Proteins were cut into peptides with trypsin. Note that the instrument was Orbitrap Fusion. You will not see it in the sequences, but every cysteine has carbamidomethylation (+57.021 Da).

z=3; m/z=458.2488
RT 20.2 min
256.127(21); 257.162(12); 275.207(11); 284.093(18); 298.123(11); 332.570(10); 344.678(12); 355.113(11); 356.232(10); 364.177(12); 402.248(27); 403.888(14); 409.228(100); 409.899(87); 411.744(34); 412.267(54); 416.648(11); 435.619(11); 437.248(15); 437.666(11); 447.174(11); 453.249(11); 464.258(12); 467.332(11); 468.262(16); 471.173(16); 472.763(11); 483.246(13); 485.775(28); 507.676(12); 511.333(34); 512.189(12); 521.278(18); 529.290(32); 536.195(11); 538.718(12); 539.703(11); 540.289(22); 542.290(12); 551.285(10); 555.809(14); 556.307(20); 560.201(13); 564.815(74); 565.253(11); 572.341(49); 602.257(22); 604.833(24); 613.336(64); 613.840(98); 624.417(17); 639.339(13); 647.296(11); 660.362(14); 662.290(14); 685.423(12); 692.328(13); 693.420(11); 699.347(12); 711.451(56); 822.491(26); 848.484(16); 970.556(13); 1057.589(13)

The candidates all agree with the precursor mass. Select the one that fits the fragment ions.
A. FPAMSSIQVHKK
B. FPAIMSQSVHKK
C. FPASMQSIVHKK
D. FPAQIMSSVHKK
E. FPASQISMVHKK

The answer is FPASMQSIVHKK, option C.

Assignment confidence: 0.99
Explained peaks:
mz,ion
275.207,y2
412.267,y3
511.333,y4
624.417,y5
711.451,y6
356.232,y6^2
970.556,y8
485.775,y8^2
1057.589,y9
529.290,y9^2
564.815,y10^2
613.336,y11^2
409.228,y11^3
662.290,b6
822.491,y7-NH3
411.744,y7-NH3^2
555.809,y10-H2O^2
556.307,y10-NH3^2
604.833,y11-NH3^2
256.127,int(PAS)
437.248,int(SIVH)
602.257,int(PASMQS)